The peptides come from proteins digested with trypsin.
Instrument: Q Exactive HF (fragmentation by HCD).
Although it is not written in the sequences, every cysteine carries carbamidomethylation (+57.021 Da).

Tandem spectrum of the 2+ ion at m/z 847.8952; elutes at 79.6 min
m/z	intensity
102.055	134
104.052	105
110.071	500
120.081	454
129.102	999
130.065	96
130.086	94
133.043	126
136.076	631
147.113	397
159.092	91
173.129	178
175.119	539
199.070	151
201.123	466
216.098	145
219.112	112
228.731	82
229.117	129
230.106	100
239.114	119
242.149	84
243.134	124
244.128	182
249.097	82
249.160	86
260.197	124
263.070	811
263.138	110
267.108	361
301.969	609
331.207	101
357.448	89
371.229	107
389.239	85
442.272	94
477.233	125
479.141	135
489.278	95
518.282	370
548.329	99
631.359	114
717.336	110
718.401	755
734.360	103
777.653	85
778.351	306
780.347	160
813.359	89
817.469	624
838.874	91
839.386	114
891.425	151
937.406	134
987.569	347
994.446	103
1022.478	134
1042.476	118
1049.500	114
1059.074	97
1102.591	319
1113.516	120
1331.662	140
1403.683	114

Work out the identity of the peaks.
ion	m/z
y1 +K	147.113
y2 +L	260.197
y3 +E	389.239
y4 +E	518.282
y5 +I	631.359
y6 +S	718.401
y7 +V	817.469
y9 +GI	987.569
y10 +D	1102.591
y12 +DN	1331.662
b2 +M[Oxidation]D	263.070
b4 +TD	479.141
y1-H2O	129.102
y1-NH3	130.086
y3-H2O	371.229
b2-CH4SO	199.070
precursor-H2O++	838.874
precursor-NH3++	839.386
imm E	102.055
imm M	104.052

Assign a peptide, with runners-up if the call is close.
M[Oxidation]DTDNDGIVSIEELK - very high, 99%

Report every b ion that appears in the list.
b2 and b4.

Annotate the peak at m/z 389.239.
The ion y3 gives the peak at m/z 389.239; it corresponds to the last 3 residues (ELK), charge 1+.

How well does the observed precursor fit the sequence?
Using the theoretical m/z of 847.8931, one obtains an error of +2.5 ppm.

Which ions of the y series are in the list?
y1, y2, y3, y4, y5, y6, y7, y9, y10 and y12.